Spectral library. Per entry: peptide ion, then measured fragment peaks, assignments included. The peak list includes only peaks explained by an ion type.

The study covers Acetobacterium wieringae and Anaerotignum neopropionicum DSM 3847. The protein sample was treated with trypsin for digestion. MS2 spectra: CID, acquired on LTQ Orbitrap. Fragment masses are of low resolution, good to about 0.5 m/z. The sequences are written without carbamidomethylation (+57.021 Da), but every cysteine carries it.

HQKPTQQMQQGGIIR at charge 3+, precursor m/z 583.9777
266.2: 23 = b(2)
288.3: 33 = y(2)
394.4: 9 = b(3)
424.9: 10 = b(7)^2+
452.0: 24 = y(8)^2+
458.3: 14 = y(4)
481.4: 35 = b(8)-18^2+
490.5: 19 = b(8)^2+
515.4: 72 = y(5)
516.5: 21 = y(5) isotope
618.4: 16 = b(10)^2+
643.5: 91 = y(6)
644.5: 13 = y(6) isotope
678.8: 22 = y(12)^2+
720.4: 17 = b(6)
742.9: 46 = y(13)^2+
754.5: 27 = y(7)-17
771.4: 100 = y(7)
772.5: 22 = y(7) isotope
788.5: 27 = b(14)^2+
807.2: 39 = y(14)^2+
902.5: 44 = y(8)
903.5: 14 = y(8) isotope
1030.6: 14 = y(9)
Probability: 99%